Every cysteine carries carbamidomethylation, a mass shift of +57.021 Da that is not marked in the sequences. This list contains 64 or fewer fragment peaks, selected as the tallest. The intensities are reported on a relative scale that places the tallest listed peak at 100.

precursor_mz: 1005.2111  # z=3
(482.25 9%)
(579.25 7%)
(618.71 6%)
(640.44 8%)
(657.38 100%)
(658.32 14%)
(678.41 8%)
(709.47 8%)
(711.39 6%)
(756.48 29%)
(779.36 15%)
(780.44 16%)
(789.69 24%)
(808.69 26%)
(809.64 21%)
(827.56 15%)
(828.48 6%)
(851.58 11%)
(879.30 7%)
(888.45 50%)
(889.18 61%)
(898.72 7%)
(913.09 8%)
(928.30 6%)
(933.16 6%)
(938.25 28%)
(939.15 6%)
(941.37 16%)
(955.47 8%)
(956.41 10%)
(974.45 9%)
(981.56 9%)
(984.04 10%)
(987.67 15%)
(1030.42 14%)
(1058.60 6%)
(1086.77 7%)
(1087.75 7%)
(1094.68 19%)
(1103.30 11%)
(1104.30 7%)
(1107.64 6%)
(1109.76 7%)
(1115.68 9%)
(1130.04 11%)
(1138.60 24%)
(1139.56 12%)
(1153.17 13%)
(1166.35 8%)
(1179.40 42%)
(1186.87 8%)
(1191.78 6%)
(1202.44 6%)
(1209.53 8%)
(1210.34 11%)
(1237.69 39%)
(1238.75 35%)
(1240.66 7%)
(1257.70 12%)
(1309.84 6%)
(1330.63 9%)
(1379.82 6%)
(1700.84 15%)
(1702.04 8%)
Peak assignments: [(657.38, "y6"), (1179.40, "b25 2+"), (756.48, "y7"), (1138.60, "a12"), (827.56, "y8"), (1030.42, "b21 2+"), (658.32, "y6 13C"), (1257.70, "y13"), (1130.04, "b24 2+"), (1115.68, "y11"), (1186.87, "y12"), (640.44, "y6-NH3"), (955.47, "y10"), (879.30, "b18 2+"), (898.72, "y9"), (1240.66, "y13-NH3"), (711.39, "b8"), (828.48, "y8 13C"), (1058.60, "b22 2+")]
Rank 1: HSTGGVGDKITLPLAPLVAACGAAVPQLSGR - good
Modified residues: only the fixed ones
Elemental formula: C131H221N39O40S
Calculated monoisotopic mass: 3012.6179 Da
Mass error: -2.1 ppm
Bond coverage: 9 of 30
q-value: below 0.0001
Source protein: Pyrimidine-nucleoside phosphorylase (L860_03445, A0A9X5R3B3)
Position in protein: 85-115
Protein's organism: Cutibacterium granulosum

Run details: The sample under study is from Cutibacterium granulosum DSM 20700. Protease used: trypsin. Fragmentation by CID; spectra measured on Orbitrap Fusion Lumos. Fragment m/z values are accurate only to about 0.5.